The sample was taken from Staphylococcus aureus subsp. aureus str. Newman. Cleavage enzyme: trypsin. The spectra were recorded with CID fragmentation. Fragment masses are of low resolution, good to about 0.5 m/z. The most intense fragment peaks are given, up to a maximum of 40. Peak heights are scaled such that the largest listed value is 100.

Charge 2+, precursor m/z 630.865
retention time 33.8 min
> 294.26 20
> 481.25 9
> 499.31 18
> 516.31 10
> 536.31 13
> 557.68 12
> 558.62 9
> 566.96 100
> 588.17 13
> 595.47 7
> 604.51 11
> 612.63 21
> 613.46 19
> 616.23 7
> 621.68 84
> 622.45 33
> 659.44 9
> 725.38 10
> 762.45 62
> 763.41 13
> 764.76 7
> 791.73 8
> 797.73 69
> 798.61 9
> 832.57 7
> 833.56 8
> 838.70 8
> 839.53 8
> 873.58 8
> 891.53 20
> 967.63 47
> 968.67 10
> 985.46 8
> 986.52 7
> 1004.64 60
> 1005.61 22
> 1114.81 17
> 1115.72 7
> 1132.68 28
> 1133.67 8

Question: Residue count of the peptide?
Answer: Length: 10 residues.

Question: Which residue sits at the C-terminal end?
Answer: Lysine, written K.

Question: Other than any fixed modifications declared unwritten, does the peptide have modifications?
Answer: None to report.

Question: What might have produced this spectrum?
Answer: KKLEPEIEFK (99%)

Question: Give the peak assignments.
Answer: y9++ 566.96 | precursor-H2O++ 621.68 | y6 762.45 | y8 1004.64 | b8 967.63 | y9 1132.68 | y8 13C 1005.61 | y2 294.26 | y7 891.53 | b4 499.31 | b9 1114.81 | y6 13C 763.41 | y4 536.31 | b6 725.38 | b8 13C 968.67 | b4-H2O 481.25 | y7-H2O 873.58 | b7 838.70 | y9 13C 1133.67

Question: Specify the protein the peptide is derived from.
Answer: Riboflavin biosynthesis protein RibBA (ribBA, Q99TA0), residues 199 to 208.

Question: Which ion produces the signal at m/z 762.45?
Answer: The peak at m/z 762.45 is y6: the last 6 residues (PEIEFK), charge 1+.